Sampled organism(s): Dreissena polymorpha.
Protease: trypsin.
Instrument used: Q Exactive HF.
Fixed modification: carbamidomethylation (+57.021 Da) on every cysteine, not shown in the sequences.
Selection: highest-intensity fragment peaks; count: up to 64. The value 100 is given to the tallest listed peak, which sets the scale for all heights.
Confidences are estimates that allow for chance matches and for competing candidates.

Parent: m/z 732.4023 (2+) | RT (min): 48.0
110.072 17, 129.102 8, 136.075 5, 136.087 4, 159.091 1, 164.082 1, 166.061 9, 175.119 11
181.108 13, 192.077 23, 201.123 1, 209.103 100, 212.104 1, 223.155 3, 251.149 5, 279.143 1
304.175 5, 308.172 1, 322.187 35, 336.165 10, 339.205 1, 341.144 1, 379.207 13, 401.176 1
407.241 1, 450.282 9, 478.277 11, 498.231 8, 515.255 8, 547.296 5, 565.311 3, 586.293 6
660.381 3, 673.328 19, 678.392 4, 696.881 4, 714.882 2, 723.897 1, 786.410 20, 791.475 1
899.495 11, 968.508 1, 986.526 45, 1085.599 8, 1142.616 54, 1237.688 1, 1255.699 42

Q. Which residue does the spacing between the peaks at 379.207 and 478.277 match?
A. The gap equals 99.070 and corresponds to valine (V), which has a residue mass of 99.068.

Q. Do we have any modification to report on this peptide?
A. No.

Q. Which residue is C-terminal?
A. R = arginine.

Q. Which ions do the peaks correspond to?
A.
imm H 110.07
y(1) 175.12
a(2) 181.11
internal SI 201.12
b(2) 209.10
internal PN 212.10
internal HL-CO 223.16
internal HL 251.15
b(3)-H2O 304.18
internal HLG 308.17
b(3) 322.19
internal PNE 341.14
b(4) 379.21
y(3)-NH3 401.18
internal HLGV 407.24
a(5) 450.28
b(5) 478.28
y(4)-NH3 498.23
y(4) 515.26
b(6)-H2O 547.30
b(6) 565.31
y(5) 586.29
b(7)-H2O 660.38
y(6) 673.33
b(7) 678.39
y(13) 2+ 696.88
y(7) 786.41
b(8) 791.48
y(8) 899.50
y(9)-H2O 968.51
y(9) 986.53
y(10) 1085.60
y(11) 1142.62
y(12)-H2O 1237.69
y(12) 1255.70

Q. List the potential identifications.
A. AHLGVSIISAPNER, confident, 99%

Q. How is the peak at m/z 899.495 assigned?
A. The ion at m/z 899.495 is y(8), corresponding to the last 8 residues (IISAPNER), charge 1+.

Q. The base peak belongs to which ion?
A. m/z: 209.103 | Ion: b(2) | Description: the first 2 residues (AH), charge 1+

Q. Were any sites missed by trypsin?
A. Zero missed sites.

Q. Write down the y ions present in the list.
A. y1, y4, y5, y6, y7, y8, y9, y10, y11, y12 and y13.